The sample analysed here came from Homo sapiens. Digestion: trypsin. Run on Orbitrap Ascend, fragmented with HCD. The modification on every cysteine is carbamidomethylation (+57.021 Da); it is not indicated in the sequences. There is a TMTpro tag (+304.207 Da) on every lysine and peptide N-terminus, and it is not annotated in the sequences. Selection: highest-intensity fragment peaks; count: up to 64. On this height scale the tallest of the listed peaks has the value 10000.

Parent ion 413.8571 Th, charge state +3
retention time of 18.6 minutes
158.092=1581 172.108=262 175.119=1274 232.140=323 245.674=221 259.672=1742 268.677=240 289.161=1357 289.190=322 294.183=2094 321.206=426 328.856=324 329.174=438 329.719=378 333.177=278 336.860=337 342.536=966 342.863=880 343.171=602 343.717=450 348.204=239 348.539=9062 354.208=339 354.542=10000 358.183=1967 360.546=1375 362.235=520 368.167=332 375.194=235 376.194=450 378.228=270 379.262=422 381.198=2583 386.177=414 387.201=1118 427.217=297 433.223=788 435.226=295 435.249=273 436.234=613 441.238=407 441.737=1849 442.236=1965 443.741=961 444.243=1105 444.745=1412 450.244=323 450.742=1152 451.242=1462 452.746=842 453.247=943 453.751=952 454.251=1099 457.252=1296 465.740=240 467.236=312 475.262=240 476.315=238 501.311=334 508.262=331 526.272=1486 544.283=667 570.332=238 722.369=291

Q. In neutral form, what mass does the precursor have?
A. A neutral mass of 1238.549 Da follows from (m/z − 1.00728) × 3.

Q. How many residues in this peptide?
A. 8 residues in total.

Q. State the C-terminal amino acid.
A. R, that is, arginine.

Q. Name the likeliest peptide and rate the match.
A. GRS(+79.97)VS(+79.97)GGR
Confidence in the match: 0.99

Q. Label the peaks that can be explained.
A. y1 = 175.12, y2 = 232.14, y3 = 289.16, b1 = 362.24, b2 2+ = 259.67, b3 2+ = 343.17, y1-NH3 = 158.09, y4-H3PO4 = 358.18, y5-H3PO4 = 457.25, b2-NH3 = 501.31, b3-H3PO4 2+ = 294.18, b4-H3PO4 2+ = 343.72, b5-H3PO4 2+ = 427.22, p-H3PO4 3+ = 381.20

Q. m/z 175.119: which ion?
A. m/z 175.119, ion y1, the last residue (R), charge 1+.

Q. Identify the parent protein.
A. RNA-binding protein FXR1 (FXR1, P51114), residues 446 to 453.

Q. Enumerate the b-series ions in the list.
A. b1, b2 and b3.

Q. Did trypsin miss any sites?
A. 1 left uncut: after R2.